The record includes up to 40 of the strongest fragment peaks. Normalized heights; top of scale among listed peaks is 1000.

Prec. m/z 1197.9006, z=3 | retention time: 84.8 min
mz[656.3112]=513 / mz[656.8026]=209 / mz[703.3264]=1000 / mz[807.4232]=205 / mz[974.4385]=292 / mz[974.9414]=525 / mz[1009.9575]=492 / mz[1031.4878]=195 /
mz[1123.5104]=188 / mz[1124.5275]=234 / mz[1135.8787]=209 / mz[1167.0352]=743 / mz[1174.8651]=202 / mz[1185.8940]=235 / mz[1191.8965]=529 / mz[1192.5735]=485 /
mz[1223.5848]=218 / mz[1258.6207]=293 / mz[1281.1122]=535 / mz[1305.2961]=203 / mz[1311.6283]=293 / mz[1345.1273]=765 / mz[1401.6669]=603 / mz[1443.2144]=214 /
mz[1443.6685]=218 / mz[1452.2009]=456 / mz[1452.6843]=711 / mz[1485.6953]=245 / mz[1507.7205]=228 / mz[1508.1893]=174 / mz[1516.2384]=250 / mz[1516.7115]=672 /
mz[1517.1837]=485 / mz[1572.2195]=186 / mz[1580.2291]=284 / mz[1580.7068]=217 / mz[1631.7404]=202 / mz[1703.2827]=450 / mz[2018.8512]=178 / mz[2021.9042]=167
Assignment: SVGSTQQTLENISNIAGNGSFSSPSSSHLPSENEK with an M+1 precursor (fairly high, 85%)
Formula: C148H236N44O60 | Bonds covered: 14 of 34 | Protein match: Nuclear factor of activated T-cells 5 (NFAT5, O94916) | Location: 627-661 | Order not fixed by the main ion series: S1-T5, N14-I15, G17-F21, P24-L29, P30-K35
Peak identities: 656.3112 is y12^2, 703.3264 is y6, 974.4385 is y19^2, 974.9414 is y19^2 M+1, 1009.9575 is y20^2, 1031.4878 is b10, 1123.5104 is y22^2, 1167.0352 is y23^2, 1191.8965 is parent-NH3^3, 1223.5848 is y24^2, 1258.6207 is b12, 1311.6283 is y12, 1345.1273 is y26^2, 1401.6669 is y27^2, 1443.6685 is y28-NH3^2, 1452.2009 is y28^2, 1485.6953 is y14, 1507.7205 is y29-NH3^2, 1516.2384 is y29^2, 1580.2291 is y30^2

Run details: Sampled organism(s): Homo sapiens. Sample conditions: strain: U2OS; treatment: hydroxyurea; time: 24 h; extract: His10-SUMO-2 conjugate purification (denaturing). Proteolysis was carried out with trypsin. MS/MS fragmentation: HCD.